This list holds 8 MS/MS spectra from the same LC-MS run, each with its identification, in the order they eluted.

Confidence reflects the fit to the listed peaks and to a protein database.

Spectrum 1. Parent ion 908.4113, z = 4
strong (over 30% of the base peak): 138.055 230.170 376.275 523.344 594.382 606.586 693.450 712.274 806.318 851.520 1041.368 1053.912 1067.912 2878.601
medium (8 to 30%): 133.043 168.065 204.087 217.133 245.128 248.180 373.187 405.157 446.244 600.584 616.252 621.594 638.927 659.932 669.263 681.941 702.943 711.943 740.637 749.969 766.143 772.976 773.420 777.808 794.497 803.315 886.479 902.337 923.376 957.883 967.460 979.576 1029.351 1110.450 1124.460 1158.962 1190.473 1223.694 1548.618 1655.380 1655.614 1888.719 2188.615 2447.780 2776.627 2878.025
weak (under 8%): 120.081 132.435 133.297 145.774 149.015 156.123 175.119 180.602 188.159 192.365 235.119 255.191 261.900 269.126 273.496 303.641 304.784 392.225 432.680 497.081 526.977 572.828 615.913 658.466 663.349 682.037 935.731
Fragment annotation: 376.28 y1 +K[+229.1629], 523.34 y2 +F, 594.38 y3 +A, 693.45 y4 +V, 794.50 y5 +T, 851.52 y6 +G, 979.58 y7 +Q, 1223.69 y9 +PF, 446.24 b2 +[+229.1629]-SE, 1041.37 b6, 777.81 b11^2+, 806.32 b12^2+ +G, 923.38 b14^2+ +PH, 615.91 b14^3+, 669.26 b15^3+ +C[+57.0215], 1067.91 b16^2+ +E, 712.27 b16^3+, 1124.46 b17^2+ +I, 749.97 b17^3+, 803.32 b18^3+ +C[+57.0215], 217.13 PF-CO internal, 235.12 PH internal, 245.13 PF internal, 373.19 PFQ internal, 405.16 C[+57.0215]PF internal, 120.08 imm(F), 133.04 imm(C(cam)), 230.17 whole tag, 616.25 b14^3+ 13C
Leading candidate: [+229.1629]-SEC[+57.0215]C[+57.0215]C[+57.0215]DGGRGWGPHC[+57.0215]EIC[+57.0215]PFQGTVAFK[+229.1629]
Probability: 0.99
Error: +0.7 ppm | Bonds covered: 16 of 26 | From protein: Fibrillin-1 (FBN1, P35555) | Neutral mass: 3629.616 Da

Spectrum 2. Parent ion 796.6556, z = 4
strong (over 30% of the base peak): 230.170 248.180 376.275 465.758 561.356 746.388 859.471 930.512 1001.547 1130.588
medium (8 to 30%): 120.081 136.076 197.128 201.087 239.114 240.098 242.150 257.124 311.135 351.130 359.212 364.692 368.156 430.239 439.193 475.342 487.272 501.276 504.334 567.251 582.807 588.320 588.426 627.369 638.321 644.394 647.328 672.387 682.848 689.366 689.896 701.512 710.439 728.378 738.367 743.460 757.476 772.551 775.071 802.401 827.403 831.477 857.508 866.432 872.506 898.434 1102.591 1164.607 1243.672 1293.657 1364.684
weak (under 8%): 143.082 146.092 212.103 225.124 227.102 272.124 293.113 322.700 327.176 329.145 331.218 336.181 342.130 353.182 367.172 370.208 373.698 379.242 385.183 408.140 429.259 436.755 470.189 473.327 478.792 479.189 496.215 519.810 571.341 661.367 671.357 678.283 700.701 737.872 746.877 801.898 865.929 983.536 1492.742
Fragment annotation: 376.28 y1 +K[+229.1629], 504.33 y2 +Q, 561.36 y3 +G, 359.21 b1 +[+229.1629]-E, 487.27 b2 +Q, 588.32 b3 +T, 689.37 b4 +T, 746.39 b5 +G, 859.47 b6 +L, 930.51 b7 +A, 1001.55 b8 +A, 1130.59 b9 +E, 1243.67 b10 +L, 644.39 y4-CH4SO, 757.48 y5-CH4SO, 872.51 y6-CH4SO, 1164.61 y8-CH4SO, 1293.66 y9-CH4SO, 1364.68 y10-CH4SO, 1492.74 y11-CH4SO, 671.36 b4-H2O, 728.38 b5-H2O, 983.54 b8-H2O, 331.22 a1, 661.37 a4, 831.48 a6, 1102.59 a9, 242.15 GLA internal, 272.12 AAE internal, 311.14 QAE-H2O internal, 329.15 QAE internal, 370.21 LQQ internal, 385.18 QQQ internal, 408.14 YED internal, 136.08 imm(Y), 230.17 whole tag
Leading candidate: [+229.1629]-EQTTGLAAELQQQQAEYEDLM[+15.9949]GQK[+229.1629]
Probability: 0.99
Error: +3.9 ppm | Bonds covered: 13 of 23 | From protein: GRIP1-associated protein 1 (GRIPAP1, Q4V328) | Neutral mass: 3182.593 Da

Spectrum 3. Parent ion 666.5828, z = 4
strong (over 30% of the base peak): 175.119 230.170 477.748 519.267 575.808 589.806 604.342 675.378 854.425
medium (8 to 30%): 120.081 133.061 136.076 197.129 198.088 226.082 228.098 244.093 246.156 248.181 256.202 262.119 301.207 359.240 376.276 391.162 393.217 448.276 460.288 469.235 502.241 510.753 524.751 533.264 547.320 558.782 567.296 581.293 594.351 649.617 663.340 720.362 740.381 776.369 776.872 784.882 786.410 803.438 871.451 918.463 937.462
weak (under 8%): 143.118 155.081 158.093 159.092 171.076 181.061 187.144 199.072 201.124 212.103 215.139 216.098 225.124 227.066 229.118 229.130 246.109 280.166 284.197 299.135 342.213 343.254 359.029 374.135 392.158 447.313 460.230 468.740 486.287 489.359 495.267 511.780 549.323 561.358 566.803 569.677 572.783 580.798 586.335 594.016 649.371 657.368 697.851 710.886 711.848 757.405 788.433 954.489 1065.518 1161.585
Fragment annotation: 175.12 y1 +R, 246.16 y2 +A, 359.24 y3 +L, 460.29 y4 +T, 547.32 y5 +S, 604.34 y6 +G, 675.38 y7 +A, 803.44 y8 +Q, 918.46 y9 +D, 580.80 y11^2+ +EL, 301.21 b1 +[+229.1629]-A, 448.28 b2 +F, 740.38 b4 +EY, 854.43 b5 +N, 158.09 y1-NH3, 229.13 y2-NH3, 342.21 y3-NH3, 586.34 y6-H2O, 657.37 y7-H2O, 786.41 y8-NH3, 393.22 y8-H2O^2+, 937.46 b6-CH4SO, 1065.52 b7-CH4SO, 549.32 a3, 198.09 AGS-H2O internal, 216.10 AGS internal, 228.10 GST-H2O internal, 246.11 GST internal, 391.16 FNE internal, 120.08 imm(F), 136.08 imm(Y), 230.17 whole tag
Leading candidate: [+229.1629]-AFEYNM[+15.9949]QIFNELDQAGSTLAR
Probability: 0.99
Error: +4.5 ppm | Bonds covered: 14 of 20 | From protein: Heme oxygenase 2 (HMOX2, P30519) | Neutral mass: 2662.302 Da

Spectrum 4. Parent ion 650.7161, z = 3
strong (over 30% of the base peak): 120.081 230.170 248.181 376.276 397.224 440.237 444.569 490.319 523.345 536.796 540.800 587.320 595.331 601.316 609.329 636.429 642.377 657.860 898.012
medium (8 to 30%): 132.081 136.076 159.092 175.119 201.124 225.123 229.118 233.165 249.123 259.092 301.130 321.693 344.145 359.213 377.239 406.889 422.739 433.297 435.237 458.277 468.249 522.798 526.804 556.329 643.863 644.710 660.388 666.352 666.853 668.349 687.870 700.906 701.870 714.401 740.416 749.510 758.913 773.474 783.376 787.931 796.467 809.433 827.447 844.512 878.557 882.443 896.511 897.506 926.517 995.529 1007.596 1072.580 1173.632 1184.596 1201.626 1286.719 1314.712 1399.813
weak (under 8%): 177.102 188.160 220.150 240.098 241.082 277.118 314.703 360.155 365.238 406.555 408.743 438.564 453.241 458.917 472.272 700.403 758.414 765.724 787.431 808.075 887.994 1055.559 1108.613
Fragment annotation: 376.28 y1 +K[+229.1629], 523.35 y2 +F, 636.43 y3 +L, 749.51 y4 +L, 878.56 y5 +E, 1007.60 y6 +E, 796.47 y11^2+, 359.21 b1 +[+229.1629]-E, 314.70 b3^2+ +IR, 422.74 b5^2+ +ES, 472.27 b6^2+ +V, 1072.58 b7 +E, 536.80 b7^2+, 1201.63 b8 +E, 601.32 b8^2+, 1314.71 b9 +L, 657.86 b9^2+, 714.40 b10^2+ +L, 787.93 b11^2+ +F, 740.42 b4-NH3, 827.45 b5-NH3, 926.52 b6-NH3, 1055.56 b7-NH3, 1184.60 b8-NH3, 1173.63 a8, 1286.72 a9, 644.71 prec-H2O^3+, 120.08 imm(F), 230.17 whole tag
Leading candidate: [+229.1629]-EIRESVEELLFK[+229.1629]
Probability: 0.99
Error: +1.3 ppm | Bonds covered: 9 of 11 | From protein: Cytoplasmic dynein 2 heavy chain 1 (DYNC2H1, Q8NCM8) | Neutral mass: 1949.126 Da

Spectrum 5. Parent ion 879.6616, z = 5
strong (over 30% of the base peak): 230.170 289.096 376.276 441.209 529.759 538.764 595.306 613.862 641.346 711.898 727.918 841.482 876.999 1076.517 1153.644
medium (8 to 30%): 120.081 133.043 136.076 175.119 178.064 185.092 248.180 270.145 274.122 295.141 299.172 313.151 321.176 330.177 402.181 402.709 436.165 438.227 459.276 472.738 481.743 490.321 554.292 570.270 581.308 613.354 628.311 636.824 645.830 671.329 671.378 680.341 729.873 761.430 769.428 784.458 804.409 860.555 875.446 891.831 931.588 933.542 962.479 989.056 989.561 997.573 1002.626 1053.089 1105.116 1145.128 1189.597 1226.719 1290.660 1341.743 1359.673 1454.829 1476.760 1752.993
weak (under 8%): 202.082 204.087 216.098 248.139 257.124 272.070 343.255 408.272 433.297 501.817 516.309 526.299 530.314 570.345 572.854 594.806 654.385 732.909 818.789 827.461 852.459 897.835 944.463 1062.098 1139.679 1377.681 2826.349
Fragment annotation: 376.28 y1 +K[+229.1629], 860.56 y5, 931.59 y6 +A, 1002.63 y7 +A, 501.82 y7^2+, 1139.68 y8 +H, 570.35 y8^2+, 1226.72 y9 +S, 613.86 y9^2+, 1341.74 y10 +D, 671.38 y10^2+, 1454.83 y11 +L, 727.92 y11^2+, 784.46 y12^2+ +I, 841.48 y13^2+ +N, 1752.99 y14 +A, 877.00 y14^2+, 933.54 y15^2+ +I, 997.57 y16^2+ +Q, 1105.12 y18^2+ +SQ, 1153.64 y19^2+ +P, 769.43 y19^3+, 989.06 y16-NH3^2+, 1053.09 y17-NH3^2+, 1145.13 y19-NH3^2+, 641.35 b4-CH4SO, 804.41 b5-CH4SO, 875.45 b6-CH4SO, 962.48 b7-CH4SO, 1076.52 b8-CH4SO, 1290.66 b10-CH4SO, 1377.68 b11-CH4SO, 1476.76 b12-CH4SO, 295.14 PSQ-H2O internal, 299.17 IAN internal, 313.15 PSQ internal, 402.18 LC[+57.0215]Q internal, 436.17 C[+57.0215]QF internal, 441.21 PSQQ internal, 554.29 PSQQI internal, 120.08 imm(F), 133.04 imm(C(cam)), 136.08 imm(Y), 230.17 whole tag, 989.56 y16-NH3^2+ 13C
Leading candidate: [+229.1629]-EM[+15.9949]AQYASNITSVLC[+57.0215]QFPSQQIANILDSHAATLNRK[+229.1629]
Probability: 0.90
Error: +3.5 ppm | Bonds covered: 15 of 34 | From protein: Acetyl-CoA carboxylase 1 (ACACA, Q13085) | Neutral mass: 4393.272 Da

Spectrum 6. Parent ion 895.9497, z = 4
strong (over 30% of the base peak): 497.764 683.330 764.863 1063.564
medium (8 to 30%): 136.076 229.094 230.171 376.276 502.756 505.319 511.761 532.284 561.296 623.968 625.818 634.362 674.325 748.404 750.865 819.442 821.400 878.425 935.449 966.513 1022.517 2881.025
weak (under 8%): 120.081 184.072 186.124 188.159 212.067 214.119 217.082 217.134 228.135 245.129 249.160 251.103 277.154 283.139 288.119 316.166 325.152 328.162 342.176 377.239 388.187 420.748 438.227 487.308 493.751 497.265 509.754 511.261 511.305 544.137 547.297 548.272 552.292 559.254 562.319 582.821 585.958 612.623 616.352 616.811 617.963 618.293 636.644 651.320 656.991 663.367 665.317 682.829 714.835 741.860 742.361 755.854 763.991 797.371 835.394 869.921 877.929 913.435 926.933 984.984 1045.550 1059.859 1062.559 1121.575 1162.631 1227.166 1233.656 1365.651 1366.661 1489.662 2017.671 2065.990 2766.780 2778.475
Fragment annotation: 376.28 y1 +K[+229.1629], 505.32 y2 +E, 634.36 y3 +E, 748.40 y4 +N, 819.44 y5 +A, 966.51 y6 +F, 1063.56 y7 +P, 532.28 y7^2+, 1162.63 y8 +V, 377.24 b1 +[+229.1629]-F, 562.32 b3 +AN, 663.37 b4 +T, 487.31 y2-H2O, 616.35 y3-H2O, 1045.55 y7-H2O, 1022.52 b7-CH4SO, 1365.65 b10-CH4SO, 288.12 SEA internal, 316.17 PFA internal, 328.16 NNV internal, 342.18 LNN internal, 559.25 PFANE internal, 120.08 imm(F), 136.08 imm(Y), 230.17 whole tag, 1366.66 b10-CH4SO 13C
Leading candidate: [+229.1629]-FANTM[+15.9949]EFVEDYLNNVVSEAVPFANEEK[+229.1629]
Probability: 0.90
Error: +5.9 ppm | Bonds covered: 11 of 26 | From protein: Inositol 1,4,5-trisphosphate-gated calcium channel ITPR3 (ITPR3, Q14573) | Neutral mass: 3579.770 Da

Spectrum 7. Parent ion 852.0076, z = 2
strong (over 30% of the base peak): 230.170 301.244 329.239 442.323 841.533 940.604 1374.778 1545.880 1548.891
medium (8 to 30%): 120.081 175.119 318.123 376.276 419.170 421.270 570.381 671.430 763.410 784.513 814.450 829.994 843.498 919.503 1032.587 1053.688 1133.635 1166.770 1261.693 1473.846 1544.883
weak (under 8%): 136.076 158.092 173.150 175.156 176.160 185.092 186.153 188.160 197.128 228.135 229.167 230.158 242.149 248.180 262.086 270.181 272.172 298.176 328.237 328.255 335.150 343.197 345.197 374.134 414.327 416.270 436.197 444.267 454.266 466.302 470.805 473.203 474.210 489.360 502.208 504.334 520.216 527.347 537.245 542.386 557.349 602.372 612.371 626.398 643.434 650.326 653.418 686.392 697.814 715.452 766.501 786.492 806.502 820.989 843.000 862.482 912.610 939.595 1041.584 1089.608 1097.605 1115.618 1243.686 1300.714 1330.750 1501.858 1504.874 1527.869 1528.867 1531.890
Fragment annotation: 175.12 y1 +R, 335.15 y2 +C[+57.0215], 436.20 y3 +T, 537.25 y4 +T, 650.33 y5 +L, 763.41 y6 +L, 862.48 y7 +V, 919.50 y8 +G, 1032.59 y9 +L, 1133.64 y10 +T, 1261.69 y11 +Q, 1374.78 y12 +L, 329.24 b1 +[+229.1629]-V, 442.32 b2 +L, 570.38 b3 +Q, 671.43 b4 +T, 784.51 b5 +L, 841.53 b6 +G, 940.60 b7 +V, 1053.69 b8 +L, 1166.77 b9 +L, 158.09 y1-NH3, 318.12 y2-NH3, 419.17 y3-NH3, 520.22 y4-NH3, 1115.62 y10-H2O, 1243.69 y11-H2O, 653.42 b4-H2O, 766.50 b5-H2O, 301.24 a1, 414.33 a2, 542.39 a3, 643.43 a4, 912.61 a7, 843.00 prec-H2O^2+, 843.50 prec-NH3^2+, 242.15 LQ internal, 262.09 TC[+57.0215] internal, 270.18 LGV internal, 343.20 LQT internal, 230.17 whole tag
Leading candidate: [+229.1629]-VLQTLGVLLTTC[+57.0215]R
Probability: 0.99
Error: -0.5 ppm | Bonds covered: 12 of 12 | From protein: Nucleotide exchange factor SIL1 (SIL1, Q9H173) | Neutral mass: 1702.001 Da

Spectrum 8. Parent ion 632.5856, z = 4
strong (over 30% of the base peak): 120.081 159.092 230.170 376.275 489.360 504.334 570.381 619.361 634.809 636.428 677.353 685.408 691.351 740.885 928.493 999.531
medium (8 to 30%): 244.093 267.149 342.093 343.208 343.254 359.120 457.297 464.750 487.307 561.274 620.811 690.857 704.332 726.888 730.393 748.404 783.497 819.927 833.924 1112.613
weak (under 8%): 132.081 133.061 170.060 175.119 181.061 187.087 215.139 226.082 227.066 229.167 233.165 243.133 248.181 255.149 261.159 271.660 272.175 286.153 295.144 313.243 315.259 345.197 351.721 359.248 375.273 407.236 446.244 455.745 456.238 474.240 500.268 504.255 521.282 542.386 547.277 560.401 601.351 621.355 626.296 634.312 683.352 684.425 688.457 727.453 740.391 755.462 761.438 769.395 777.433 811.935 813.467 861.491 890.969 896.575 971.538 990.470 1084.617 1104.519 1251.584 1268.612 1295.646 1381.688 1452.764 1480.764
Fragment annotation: 376.28 y1 +K[+229.1629], 504.33 y2 +Q, 619.36 y3 +D, 748.40 y4 +E, 861.49 y5 +L, 345.20 b1 +[+229.1629]-D, 474.24 b2 +E, 704.33 b4 +TE, 504.26 b6^2+ +FR, 561.27 b7^2+ +N, 1268.61 b8 +F, 634.81 b8^2+, 1381.69 b9 +I, 691.35 b9^2+, 1480.76 b10 +V, 740.89 b10^2+, 833.92 b11^2+ +W, 359.25 y1-NH3, 487.31 y2-NH3, 601.35 y3-H2O, 730.39 y4-H2O, 621.36 y8-H2O^2+, 990.47 b6-NH3, 1104.52 b7-NH3, 1251.58 b8-NH3, 626.30 b8-NH3^2+, 446.24 a2, 1452.76 a10, 215.14 LE-CO internal, 233.17 FI-CO internal, 243.13 LE internal, 244.09 DQ internal, 261.16 FI internal, 286.15 VW internal, 120.08 imm(F), 159.09 imm(W), 230.17 whole tag
Leading candidate: [+229.1629]-DETEFRNFIVWLEDQK[+229.1629]
Probability: 0.99
Error: -1.1 ppm | Bonds covered: 13 of 15 | From protein: RNA transcription, translation and transport factor protein (RTRAF, Q9Y224) | Neutral mass: 2526.313 Da
Likely interfering peptide: [+229.1629]-LLNNAFEELVAFQR (3+), giving 175.12 y1, 521.28 y4, 570.38 b3, 684.43 b4, 755.46 b5

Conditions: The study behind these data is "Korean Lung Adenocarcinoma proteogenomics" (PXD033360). Sample origin: Homo sapiens. Sample conditions: material: lung tissue; clinical group: never-smoker lung adenocarcinoma without EGFR or ALK alteration; extract: tryptic peptides, high-pH reversed-phase fraction, global proteome; fraction: 17. Digestion: trypsin. Spectra from Q Exactive, fragmentation method HCD.